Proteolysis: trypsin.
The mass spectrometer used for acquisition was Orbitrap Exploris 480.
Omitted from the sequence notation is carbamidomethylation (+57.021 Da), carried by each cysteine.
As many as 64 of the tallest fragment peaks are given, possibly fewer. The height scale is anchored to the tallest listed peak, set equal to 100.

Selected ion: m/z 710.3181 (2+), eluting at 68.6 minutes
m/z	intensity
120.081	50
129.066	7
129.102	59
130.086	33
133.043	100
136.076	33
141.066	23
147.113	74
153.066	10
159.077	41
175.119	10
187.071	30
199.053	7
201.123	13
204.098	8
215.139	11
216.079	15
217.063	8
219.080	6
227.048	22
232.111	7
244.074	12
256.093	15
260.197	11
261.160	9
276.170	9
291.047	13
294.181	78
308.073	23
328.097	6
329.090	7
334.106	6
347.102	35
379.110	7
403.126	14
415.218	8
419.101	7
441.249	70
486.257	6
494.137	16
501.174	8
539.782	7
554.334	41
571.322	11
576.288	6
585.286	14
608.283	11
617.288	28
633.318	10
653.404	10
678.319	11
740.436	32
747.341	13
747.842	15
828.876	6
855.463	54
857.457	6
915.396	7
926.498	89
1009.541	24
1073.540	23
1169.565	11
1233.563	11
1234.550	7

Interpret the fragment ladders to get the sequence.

The precursor sits at m/z 710.3181 with charge 2+, so the neutral mass is 1418.622 Da.

We read the y series from the C-terminus, starting from water plus a proton (19.018):
y1 147.113: +128.095 = K
y2 294.181: +147.068 = F
y3 441.249: +147.068 = F
y4 554.334: +113.085 = L/I
y5 653.404: +99.070 = V
y6 740.436: +87.032 = S
y7 855.463: +115.027 = D
y8 926.498: +71.035 = A
y9 1073.540: +147.042 = M(+15.99)
y10 1233.563: +160.023 = C(+57.02)
The whole peptide (MH+) lies 186.07 above the last y ion, matching a gap (could be W, or A + D, or E + G, in either order)

b ladder (N-terminus first), start = proton (1.007):
b? 187.071: +186.064 = a gap (could be W, or A + D, or E + G, in either order)
b? 347.102: +160.031 = C(+57.02)
b? 494.137: +147.035 = M(+15.99)

Reading, N- to C-terminus: (186.064 Da)CM(+15.99)ADSVLFFK (unresolved stretches are given as masses). Each L may be isoleucine.

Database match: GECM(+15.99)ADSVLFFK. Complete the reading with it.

Gap 186.064 -> GE (186.064)
Calculated mass 1418.621 Da; observed 1418.622 Da.

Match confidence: 0.99
Fragment matches:
133.043,imm. C(cam)
926.498,y8
294.181,y2
147.113,y1
441.249,y3
129.102,y1-H2O
855.463,y7
120.081,imm. F
554.334,y4
159.077,a2
347.102,b3
130.086,y1-NH3
740.436,y6
187.071,b2
617.288,y10^2
1009.541,y9-CH4SO
308.073,internal-CM(+15.99)
1073.540,y9
494.137,b4
585.286,y10-CH4SO^2
1233.563,y10
678.319,p-CH4SO^2
1169.565,y10-CH4SO
608.283,y10-H2O^2
653.404,y5
261.160,internal-LF
276.170,y2-H2O
501.174,b5-CH4SO
415.218,internal-DSVL
379.110,internal-CM(+15.99)A
329.090,b3-H2O
219.080,internal-M(+15.99)A
334.106,internal-M(+15.99)AD